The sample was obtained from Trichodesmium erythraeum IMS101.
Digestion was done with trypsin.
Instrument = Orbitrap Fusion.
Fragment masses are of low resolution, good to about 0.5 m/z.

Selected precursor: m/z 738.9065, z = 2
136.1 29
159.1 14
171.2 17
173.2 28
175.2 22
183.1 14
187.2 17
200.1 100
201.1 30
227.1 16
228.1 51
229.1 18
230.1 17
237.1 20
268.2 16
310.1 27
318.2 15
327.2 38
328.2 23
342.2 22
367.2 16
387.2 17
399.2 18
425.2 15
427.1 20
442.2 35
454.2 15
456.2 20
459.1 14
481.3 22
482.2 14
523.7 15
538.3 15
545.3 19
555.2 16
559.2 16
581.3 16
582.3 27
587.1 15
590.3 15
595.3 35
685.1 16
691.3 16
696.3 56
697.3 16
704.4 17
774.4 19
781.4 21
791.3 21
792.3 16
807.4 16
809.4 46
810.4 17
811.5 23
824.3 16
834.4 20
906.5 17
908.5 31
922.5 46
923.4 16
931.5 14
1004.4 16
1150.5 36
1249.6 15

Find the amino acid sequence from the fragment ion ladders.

Converting the precursor at m/z 738.9065 (2+) to neutral mass gives 1475.798 Da.

The y series is read from the C-terminus and starts from water plus a proton (19.018):
y 367.2: +348.2 = a gap (residues unknown)
y 481.3: +114.1 = N
y 595.3: +114.0 = N
y 696.3: +101.0 = T
y 809.4: +113.1 = L/I
y 922.5: +113.1 = L/I
y 1150.5: +228.0 = possibly D + L/I, or E + V, or M + P, or N + N (order not shown)
y 1249.6: +99.1 = V
Delta mass, final y ion to intact peptide (MH+): 227.2 = possibly A + R, or K/Q + V, or L/I + N (order not shown)

b ions: N-terminus first, starting mass one proton (1.007):
b2 228.1: +227.1 = possibly A + R, or K/Q + V, or L/I + N (order not shown)
b3 327.2: +99.1 = V
b4 442.2: +115.0 = D
b5 555.2: +113.0 = L/I
b7 781.4: +226.2 = possibly E + P, or L/I + L/I (order not shown)

Result: [gap 227.1]VDLLLTNN[gap 348.2], incomplete where a mass is shown. Any L could be I.

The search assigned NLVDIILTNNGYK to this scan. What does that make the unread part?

- NL: calculated 227.127, observed 227.1
- GYK: calculated 348.180, observed 348.2
The whole peptide comes to 1475.798 Da, against 1475.798 measured.

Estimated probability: 99%
Ions assigned: a2 = 200.1, y6 = 696.3, b2 = 228.1, y7 = 809.4, y8 = 922.5, b3 = 327.2, y10 = 1150.5, b4 = 442.2, y5 = 595.3, imm. Y = 136.1, y2 or b3-NH3 = 310.1, y4 = 481.3, b7 = 781.4, y7 M+1 = 810.4, b5 = 555.2, y8 M+1 = 923.4, y6 M+1 = 697.3, y3 = 367.2, b5-NH3 = 538.3, y11 = 1249.6, b4-NH3 = 425.2